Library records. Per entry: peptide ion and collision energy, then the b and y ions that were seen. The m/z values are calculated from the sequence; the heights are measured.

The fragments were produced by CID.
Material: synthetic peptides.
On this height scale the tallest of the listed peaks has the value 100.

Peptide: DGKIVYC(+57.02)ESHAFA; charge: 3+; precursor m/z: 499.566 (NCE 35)
#1 151.079:1 b3++
#2 173.056:2 b2
#3 223.113:1 y4++
#4 237.123:2 y2
#5 257.155:1 b5++
#6 301.151:1 b3
#7 308.160:1 y3
#8 331.151:1 y6++
#9 338.687:3 b6++
#10 411.166:10 y7++
#11 414.235:3 b4
#12 418.702:7 b7++
#13 445.219:1 y4
#14 483.223:6 b8++
#15 492.698:6 y8++
#16 513.303:7 b5
#17 526.740:1 b9++
#18 532.251:6 y5
#19 542.232:1 y9++
#20 595.269:3 b10++
#21 630.788:28 b11++
#22 661.294:10 y6
#23 676.366:4 b6
#24 691.332:1 y12++
#25 704.322:100 b12++
#26 821.325:3 y7
#27 836.397:1 b7
#28 965.440:1 b8
#29 984.388:1 y8
#30 1052.472:1 b9
#31 1189.531:1 b10

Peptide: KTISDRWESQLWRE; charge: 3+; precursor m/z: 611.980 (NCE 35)
#1 230.150:1 b2
#2 245.624:1 y3++
#3 273.150:1 b5++
#4 302.166:1 y4++
#5 304.162:1 y2
#6 343.234:1 b3
#7 351.201:1 b6++
#8 366.195:1 y5++
#9 409.711:1 y6++
#10 430.266:1 b4
#11 444.240:8 b7++
#12 474.233:1 y7++
#13 490.241:3 y3
#14 508.762:3 b8++
#15 545.293:2 b5
#16 552.278:1 b9++
#17 567.272:1 y8++
#18 616.307:1 b10++
#19 645.323:10 y9++
#20 672.849:1 b11++
#21 701.394:1 b6
#22 702.836:3 y10++
#23 731.383:1 y5
#24 746.352:9 y11++
#25 765.889:1 b12++
#26 802.894:48 y12++
#27 818.416:5 y6
#28 853.418:100 y13++
#29 947.458:1 y7
#30 1016.516:1 b8
#31 1103.548:1 b9
#32 1133.537:1 y8

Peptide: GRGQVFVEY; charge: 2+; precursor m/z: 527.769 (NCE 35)
#1 182.081:28 y1
#2 200.109:1 b4++
#3 214.130:1 b2
#4 271.151:1 b3
#5 311.124:29 y2
#6 323.177:1 b6++
#7 372.711:8 b7++
#8 399.210:3 b4
#9 410.192:17 y3
#10 437.233:99 b8++
#11 498.278:23 b5
#12 499.259:12 y8++
#13 557.261:16 y4
#14 645.347:28 b6
#15 656.329:3 y5
#16 744.415:100 b7
#17 784.388:1 y6
#18 841.409:2 y7
#19 873.458:78 b8